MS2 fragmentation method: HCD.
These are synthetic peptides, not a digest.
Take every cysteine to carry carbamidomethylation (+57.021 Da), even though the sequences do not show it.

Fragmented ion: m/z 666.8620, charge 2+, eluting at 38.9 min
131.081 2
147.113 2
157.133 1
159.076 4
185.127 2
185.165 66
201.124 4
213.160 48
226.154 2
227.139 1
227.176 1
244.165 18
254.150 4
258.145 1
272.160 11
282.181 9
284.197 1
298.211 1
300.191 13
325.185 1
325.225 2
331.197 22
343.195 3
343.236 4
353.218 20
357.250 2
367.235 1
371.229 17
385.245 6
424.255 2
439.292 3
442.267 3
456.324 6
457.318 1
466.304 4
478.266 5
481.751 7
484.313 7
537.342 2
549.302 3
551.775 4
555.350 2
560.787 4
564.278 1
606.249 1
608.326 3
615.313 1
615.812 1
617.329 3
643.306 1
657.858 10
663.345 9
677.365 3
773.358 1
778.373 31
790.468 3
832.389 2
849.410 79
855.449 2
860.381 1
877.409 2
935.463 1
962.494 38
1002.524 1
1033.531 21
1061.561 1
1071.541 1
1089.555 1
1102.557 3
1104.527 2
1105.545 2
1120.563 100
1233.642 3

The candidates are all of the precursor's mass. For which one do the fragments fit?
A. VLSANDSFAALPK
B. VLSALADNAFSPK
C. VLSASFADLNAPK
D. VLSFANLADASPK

The answer is VLSALADNAFSPK, option B. b and y ions that find a matching peak: 14 for A, 23 for B, 13 for C and 12 for D.

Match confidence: 99%
Marked peaks:
131.081	int SA-CO
147.113	y1
157.133	int AL-CO
159.076	int SA
185.127	int AL
185.165	a2
201.124	int LS
213.160	b2
226.154	y2-H2O
227.139	y2-NH3
244.165	y2
254.150	int LSA-H2O
272.160	int LSA
282.181	b3-H2O
300.191	b3
331.197	y3
343.195	int SALA
343.236	a4
353.218	b4-H2O
371.229	b4
385.245	int LSAL
466.304	b5-H2O
478.266	y4
481.751	y9++
484.313	b5
537.342	b6-H2O
549.302	y5
551.775	y11-H2O++
555.350	b6
560.787	y11++
608.326	y12-H2O++
617.329	y12++
657.858	p-H2O++
663.345	y6
778.373	y7
832.389	y8-NH3
849.410	y8
855.449	b9
962.494	y9
1002.524	b10
1033.531	y10
1061.561	a11
1071.541	b11-H2O
1089.555	b11
1102.557	y11-H2O
1120.563	y11
1233.642	y12